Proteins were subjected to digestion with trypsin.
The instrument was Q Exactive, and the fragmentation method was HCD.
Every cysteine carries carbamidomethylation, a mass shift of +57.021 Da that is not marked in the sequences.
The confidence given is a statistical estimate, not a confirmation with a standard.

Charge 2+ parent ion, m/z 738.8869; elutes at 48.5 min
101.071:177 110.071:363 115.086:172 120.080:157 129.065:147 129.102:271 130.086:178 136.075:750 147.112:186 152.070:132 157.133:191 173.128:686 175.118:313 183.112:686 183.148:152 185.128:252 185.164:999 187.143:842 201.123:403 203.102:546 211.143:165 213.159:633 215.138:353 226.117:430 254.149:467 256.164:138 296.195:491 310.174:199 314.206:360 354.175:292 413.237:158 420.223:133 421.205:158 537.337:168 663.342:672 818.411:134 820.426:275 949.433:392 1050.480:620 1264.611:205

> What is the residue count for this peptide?
13 residues.

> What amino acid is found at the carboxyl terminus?
Residue: lysine (K).

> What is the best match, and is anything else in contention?
LVTITGNDPQQYK
Certainty: 0.99

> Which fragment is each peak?
y1 147.112, y2 310.174, y5 663.342, y8 949.433, y9 1050.480, y11 1264.611, b2 213.159, b3 314.206, y1-H2O 129.102, y1-NH3 130.086, y3-H2O 420.223, y3-NH3 421.205, b3-H2O 296.195, a2 185.164, int. VT-CO 173.128, int. VT-H2O 183.112, int. TI-CO 187.143, int. VT 201.123, int. TI 215.138, int. PQ 226.117, int. PQQ 354.175, imm Q 101.071, imm Y 136.075

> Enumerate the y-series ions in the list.
y1, y2, y5, y8, y9 and y11.

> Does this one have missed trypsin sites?
Missed cleavages: none.